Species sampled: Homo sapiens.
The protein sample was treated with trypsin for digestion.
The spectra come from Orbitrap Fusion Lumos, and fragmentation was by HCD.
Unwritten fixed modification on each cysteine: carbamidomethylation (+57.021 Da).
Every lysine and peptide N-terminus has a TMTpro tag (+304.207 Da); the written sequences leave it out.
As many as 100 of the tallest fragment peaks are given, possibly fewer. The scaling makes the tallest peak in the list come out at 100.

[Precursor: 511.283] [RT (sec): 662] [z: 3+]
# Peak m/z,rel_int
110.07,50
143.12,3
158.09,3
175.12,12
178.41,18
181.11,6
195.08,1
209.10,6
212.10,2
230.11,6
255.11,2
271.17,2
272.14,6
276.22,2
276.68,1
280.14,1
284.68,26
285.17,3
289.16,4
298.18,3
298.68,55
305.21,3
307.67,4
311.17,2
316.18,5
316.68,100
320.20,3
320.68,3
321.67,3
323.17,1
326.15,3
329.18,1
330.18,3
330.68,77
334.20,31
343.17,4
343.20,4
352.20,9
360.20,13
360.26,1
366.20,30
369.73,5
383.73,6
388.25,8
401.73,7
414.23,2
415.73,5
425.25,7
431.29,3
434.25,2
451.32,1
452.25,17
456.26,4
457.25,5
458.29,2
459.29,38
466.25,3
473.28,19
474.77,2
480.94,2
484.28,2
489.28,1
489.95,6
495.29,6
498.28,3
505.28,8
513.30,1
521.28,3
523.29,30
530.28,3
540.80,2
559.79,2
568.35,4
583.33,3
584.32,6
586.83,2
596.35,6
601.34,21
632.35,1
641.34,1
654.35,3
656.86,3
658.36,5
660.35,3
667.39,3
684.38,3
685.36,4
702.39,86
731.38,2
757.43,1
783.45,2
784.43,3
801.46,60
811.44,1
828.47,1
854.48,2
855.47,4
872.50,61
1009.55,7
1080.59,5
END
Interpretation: M(ox)AHAVTQLANR - very high, 99%
PTMs: oxidation on M1
Chemical formula: C58[13C]7H111N19[15N]2O19S
Backbone bonds with an ion: 10 of 10
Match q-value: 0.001
Protein match: T-complex protein 1 subunit beta (CCT2, P78371)
Position in protein: 417-427
Precursor neutral mass: 1530.827 Da
Peptide ends: one end was not made by the enzyme
Residues whose order the peaks leave open: none
Annotation:
175.12  y1
289.16  y2
360.20  y3
473.28  y4
601.34  y5
702.39  y6
801.46  y7
872.50  y8
1009.55  y9
505.28  y9(2+)
1080.59  y10
540.80  y10(2+)
452.25  b1
523.29  b2
660.35  b3
330.68  b3(2+)
731.38  b4
366.20  b4(2+)
415.73  b5(2+)
466.25  b6(2+)
530.28  b7(2+)
586.83  b8(2+)
158.09  y1-17
272.14  y2-17
343.17  y3-17
456.26  y4-17
584.32  y5-17
684.38  y6-18
685.36  y6-17
783.45  y7-18
784.43  y7-17
854.48  y8-18
855.47  y8-17
459.29  b2-64
596.35  b3-64
321.67  b3-18(2+)
667.39  b4-64
457.25  b6-18(2+)
521.28  b7-18(2+)
495.29  a2
632.35  a3
489.95  precursor-64(3+)
181.11  int AH-28
209.10  int AH
212.10  int TQ-18
230.11  int TQ
280.14  int AHA
311.17  int VTQ-18
329.18  int VTQ
343.20  int TQL
414.23  int TQLA
110.07  immonium H
305.21  cleaved tag